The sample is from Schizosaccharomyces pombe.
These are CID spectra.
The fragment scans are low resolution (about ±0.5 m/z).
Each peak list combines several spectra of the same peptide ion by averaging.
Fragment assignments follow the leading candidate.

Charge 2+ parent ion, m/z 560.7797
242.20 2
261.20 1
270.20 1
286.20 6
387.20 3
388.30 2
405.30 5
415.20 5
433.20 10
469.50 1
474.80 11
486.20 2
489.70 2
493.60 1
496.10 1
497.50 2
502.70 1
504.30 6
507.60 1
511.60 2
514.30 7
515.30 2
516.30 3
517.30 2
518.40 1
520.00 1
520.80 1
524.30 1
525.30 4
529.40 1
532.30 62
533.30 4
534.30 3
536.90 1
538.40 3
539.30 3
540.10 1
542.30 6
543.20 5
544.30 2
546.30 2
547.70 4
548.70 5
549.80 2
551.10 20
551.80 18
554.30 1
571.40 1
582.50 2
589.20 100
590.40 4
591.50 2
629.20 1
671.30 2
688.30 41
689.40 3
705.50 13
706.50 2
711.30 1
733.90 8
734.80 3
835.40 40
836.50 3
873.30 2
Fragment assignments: 589.20 -> y5; 688.30 -> y6 +V; 835.40 -> y7 +F; 474.80 -> y8^2 +I; 286.20 -> b3 +GDI; 433.20 -> b4 +F; 532.30 -> b5 +V; 671.30 -> y6-NH3; 415.20 -> b4-H2O; 514.30 -> b5-H2O; 405.30 -> a4; 504.30 -> a5; 551.80 -> precursor-H2O^2; 515.30 -> b5-H2O M+1; 533.30 -> b5 M+1; 689.40 -> y6 M+1; 836.50 -> y7 M+1
Match: GDIFVPDETK
Confidence in the match: almost certain
Formula: C50H77N11O18; Share of listed intensity explained: 70%; Bonds covered: 4 of 9; Species: Schizosaccharomyces pombe; Order not shown by the fragments: G1-D2, P6-K10